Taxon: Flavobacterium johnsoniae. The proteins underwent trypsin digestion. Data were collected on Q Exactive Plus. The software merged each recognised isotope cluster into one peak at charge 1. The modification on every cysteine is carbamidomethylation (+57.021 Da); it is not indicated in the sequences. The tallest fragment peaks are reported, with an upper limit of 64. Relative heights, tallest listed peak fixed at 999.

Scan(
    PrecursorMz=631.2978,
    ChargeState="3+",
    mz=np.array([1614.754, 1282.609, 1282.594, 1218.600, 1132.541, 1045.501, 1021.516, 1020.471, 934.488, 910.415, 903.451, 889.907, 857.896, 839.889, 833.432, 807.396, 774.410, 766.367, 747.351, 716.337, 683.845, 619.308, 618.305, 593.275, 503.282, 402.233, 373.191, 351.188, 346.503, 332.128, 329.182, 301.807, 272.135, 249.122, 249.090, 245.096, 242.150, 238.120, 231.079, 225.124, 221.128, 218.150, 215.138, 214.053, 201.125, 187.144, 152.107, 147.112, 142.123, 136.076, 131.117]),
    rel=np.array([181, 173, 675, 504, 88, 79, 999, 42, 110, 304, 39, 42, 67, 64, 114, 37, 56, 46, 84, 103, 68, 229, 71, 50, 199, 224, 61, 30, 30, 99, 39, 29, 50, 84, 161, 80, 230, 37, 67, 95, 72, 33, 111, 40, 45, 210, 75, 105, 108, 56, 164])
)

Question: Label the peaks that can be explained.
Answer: 147.112 y1, 218.150 y2, 402.233 y4, 503.282 y5, 618.305 y6, 747.351 y7, 910.415 y8, 593.275 y10 2+, 1282.594 y11, 889.907 y15 2+, 215.138 b2, 201.125 y2-NH3, 1218.600 y11-CH4SO, 857.896 y15-CH4SO 2+, 187.144 a2, 373.191 internal PM(ox)K, 136.076 immonium Y

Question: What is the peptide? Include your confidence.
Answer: LTM(ox)TFPM(ox)KYEDTPSAK
Estimated probability: 0.99
Close rivals: none

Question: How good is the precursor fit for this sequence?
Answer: Calculated m/z 631.2987 implies an error of -1.5 ppm.